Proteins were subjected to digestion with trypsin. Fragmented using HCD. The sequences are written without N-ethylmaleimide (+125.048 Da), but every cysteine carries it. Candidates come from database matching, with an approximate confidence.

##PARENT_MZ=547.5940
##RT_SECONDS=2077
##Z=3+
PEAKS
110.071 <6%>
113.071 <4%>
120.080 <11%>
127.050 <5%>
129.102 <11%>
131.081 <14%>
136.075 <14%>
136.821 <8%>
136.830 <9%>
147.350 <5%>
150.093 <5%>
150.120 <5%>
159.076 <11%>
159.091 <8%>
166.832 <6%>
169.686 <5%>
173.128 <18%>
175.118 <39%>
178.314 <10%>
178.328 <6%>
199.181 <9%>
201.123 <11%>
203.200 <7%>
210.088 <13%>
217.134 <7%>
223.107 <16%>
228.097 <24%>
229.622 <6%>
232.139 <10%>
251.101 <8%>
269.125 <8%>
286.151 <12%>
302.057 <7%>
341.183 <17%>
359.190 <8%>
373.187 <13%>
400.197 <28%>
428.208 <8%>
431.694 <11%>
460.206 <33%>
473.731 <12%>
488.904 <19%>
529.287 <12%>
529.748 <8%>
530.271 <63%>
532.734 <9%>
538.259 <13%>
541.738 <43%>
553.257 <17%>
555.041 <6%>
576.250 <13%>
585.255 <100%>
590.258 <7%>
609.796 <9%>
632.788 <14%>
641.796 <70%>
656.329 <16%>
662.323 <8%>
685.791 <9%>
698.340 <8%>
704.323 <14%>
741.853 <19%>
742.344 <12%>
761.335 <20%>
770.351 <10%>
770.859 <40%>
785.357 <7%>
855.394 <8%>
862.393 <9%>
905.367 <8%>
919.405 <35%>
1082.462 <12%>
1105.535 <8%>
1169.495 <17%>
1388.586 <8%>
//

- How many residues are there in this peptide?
  16 amino acid residues.

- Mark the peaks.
  110.071 [Imm-H] | 131.081 [a(2)] | 136.075 [Imm-Y] | 159.076 [b(2)] | 173.128 [int(SL-CO)] | 175.118 [y(1)] | 201.123 [int(SL)] | 223.107 [int(SY-CO)] | 228.097 [b(3)-H2O] | 232.139 [y(2)] | 251.101 [int(SY)] | 341.183 [b(4)-H2O] | 359.190 [b(4)] | 428.208 [y(9)-CH4SO²⁺] | 431.694 [y(8)²⁺] | 460.206 [y(9)²⁺] | 532.734 [y(10)-H2O²⁺] | 541.738 [y(10)²⁺] | 553.257 [y(11)-CH4SO²⁺] | 576.250 [y(11)-H2O²⁺] | 585.255 [y(11)²⁺] | 609.796 [y(12)-CH4SO²⁺] | 632.788 [y(12)-H2O²⁺] | 641.796 [y(12)²⁺] | 698.340 [y(13)²⁺] | 704.323 [y(6)] | 741.853 [y(14)²⁺] | 761.335 [y(7)] | 785.357 [y(15)²⁺] | 862.393 [y(8)] | 919.405 [y(9)] | 1082.462 [y(10)] | 1169.495 [y(11)]

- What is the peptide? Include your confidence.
  ASSLISYGTGSTM[+15.9949]HGR, 99%

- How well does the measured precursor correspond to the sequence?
  The mass error is -1.4 ppm, as the calculated m/z is 547.5947.

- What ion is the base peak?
  The m/z 585.255 peak is y(11)²⁺, meaning the last 11 residues (SYGTGSTMHGR), charge 2+.

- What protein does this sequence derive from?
  serine C-palmitoyltransferase (FGENESH: predicted gene_10.103, A0A0K3CLU2, Rhodotorula toruloides), residues 130 to 145.

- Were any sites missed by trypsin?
  The peptide contains none.